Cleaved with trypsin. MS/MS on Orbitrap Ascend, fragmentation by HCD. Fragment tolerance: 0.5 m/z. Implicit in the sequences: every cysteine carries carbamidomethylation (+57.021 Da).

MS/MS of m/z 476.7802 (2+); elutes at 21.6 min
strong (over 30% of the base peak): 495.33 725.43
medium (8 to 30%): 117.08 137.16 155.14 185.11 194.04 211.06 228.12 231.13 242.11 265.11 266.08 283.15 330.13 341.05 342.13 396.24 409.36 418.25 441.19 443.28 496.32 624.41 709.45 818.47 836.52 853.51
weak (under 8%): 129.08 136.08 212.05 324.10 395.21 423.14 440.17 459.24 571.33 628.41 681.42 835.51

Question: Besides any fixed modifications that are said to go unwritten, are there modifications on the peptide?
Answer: Yes. Modification list: a heavy SILAC label on K8.

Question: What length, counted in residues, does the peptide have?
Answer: It contains 8 residues.

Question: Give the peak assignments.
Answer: 725.43 (y(6)), 495.33 (y(4)), 396.24 (y(3)), 418.25 (y(7)-H2O 2+), 228.12 (b(2)), 266.08 (y(2)-NH3), 137.16 (y(1)-H2O), 283.15 (y(2)), 624.41 (y(5)), 441.19 (b(4)-NH3), 211.06 (b(2)-NH3), 853.51 (y(7)), 265.11 (y(2)-H2O), 496.32 (y(4) iso1), 155.14 (y(1)), 440.17 (b(4)-H2O), 835.51 (y(7)-H2O)

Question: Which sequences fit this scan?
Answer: VQTEVLQK[+8.0142] - almost certain

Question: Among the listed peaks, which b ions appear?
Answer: b2.

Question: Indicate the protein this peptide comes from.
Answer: Probable rRNA-processing protein EBP2 (EBNA1BP2, Q99848), residues 180 to 187.